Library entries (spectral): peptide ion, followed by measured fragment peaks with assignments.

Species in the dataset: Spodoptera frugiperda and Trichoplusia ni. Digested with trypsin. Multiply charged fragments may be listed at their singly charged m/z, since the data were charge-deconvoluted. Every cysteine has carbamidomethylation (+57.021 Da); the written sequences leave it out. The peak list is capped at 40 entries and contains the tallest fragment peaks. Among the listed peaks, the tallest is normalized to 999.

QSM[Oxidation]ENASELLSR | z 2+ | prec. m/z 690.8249
135.27 ... 42;
139.10 ... 39;
140.32 ... 47;
178.21 ... 114;
186.81 ... 58;
198.09 ... 69 b(2)-H2O;
262.15 ... 219 y(2);
303.40 ... 54;
328.10 ... 280;
346.11 ... 111 b(3)-NH3;
349.08 ... 60;
362.18 ... 70;
370.49 ... 59;
375.23 ... 73 y(3);
380.19 ... 95;
488.32 ... 109 y(4);
617.37 ... 94 y(5);
627.38 ... 109;
660.24 ... 76 b(6)-NH3;
672.32 ... 67;
704.40 ... 471 y(6);
775.43 ... 391 y(7);
888.39 ... 225;
889.47 ... 338 y(8);
989.38 ... 82 b(9)-NH3;
1001.48 ... 223 y(9)-NH3;
1018.51 ... 227 y(9);
1165.58 ... 80;
1298.63 ... 706;
1312.66 ... 70;
1362.64 ... 999
How sure: near certain, 99%

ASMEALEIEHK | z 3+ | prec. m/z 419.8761
120.08 ... 117;
129.10 ... 261 y(1)-H2O;
130.09 ... 92 y(1)-NH3;
131.08 ... 450 a(2);
136.08 ... 89;
143.08 ... 596;
147.11 ... 297 y(1);
149.02 ... 117;
156.08 ... 97;
159.08 ... 341 b(2);
173.09 ... 105 internal EA-CO;
175.12 ... 295;
188.07 ... 176;
191.09 ... 658 internal SM-CO;
201.09 ... 117 internal EA;
215.14 ... 115;
219.08 ... 363 internal SM;
233.10 ... 451 internal ME-CO;
261.09 ... 350 internal ME;
266.16 ... 354 y(2)-H2O;
267.11 ... 229 internal EH;
284.17 ... 978 y(2);
306.09 ... 195;
314.17 ... 94 internal EAL;
332.13 ... 199 internal MEA;
348.12 ... 110 internal SME;
380.19 ... 111 internal IEH;
395.20 ... 248 y(3)-H2O;
413.22 ... 306 y(3);
416.26 ... 999;
515.33 ... 262;
526.30 ... 554 y(4);
630.36 ... 390;
637.34 ... 244 y(5)-H2O;
655.34 ... 756 y(5);
742.29 ... 333;
768.43 ... 519 y(6);
839.47 ... 993 y(7);
950.50 ... 224 y(8)-H2O;
968.51 ... 707 y(8)
How sure: near certain, 99%

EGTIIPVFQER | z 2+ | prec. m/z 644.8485
167.12 ... 102;
175.12 ... 52 y(1);
178.24 ... 28;
195.11 ... 204;
199.18 ... 37;
213.09 ... 36;
244.17 ... 54;
259.08 ... 20;
270.11 ... 97 b(3)-H2O;
288.12 ... 67 b(3);
288.20 ... 17;
308.20 ... 216;
325.19 ... 58;
337.19 ... 43;
355.20 ... 72;
373.21 ... 21 a(4);
383.19 ... 104 b(4)-H2O;
385.14 ... 45;
388.12 ... 48;
401.20 ... 51 b(4);
421.28 ... 18;
504.21 ... 33;
504.32 ... 49;
532.21 ... 18;
568.34 ... 108;
579.29 ... 18 y(4);
639.38 ... 103;
659.37 ... 37;
758.39 ... 36 y(6)-NH3;
759.43 ... 88;
768.42 ... 85;
775.41 ... 999 y(6);
788.42 ... 67;
869.47 ... 209;
888.50 ... 172 y(7);
906.50 ... 19;
963.52 ... 31;
982.56 ... 131;
1002.57 ... 17;
1095.66 ... 18
How sure: near certain, 99%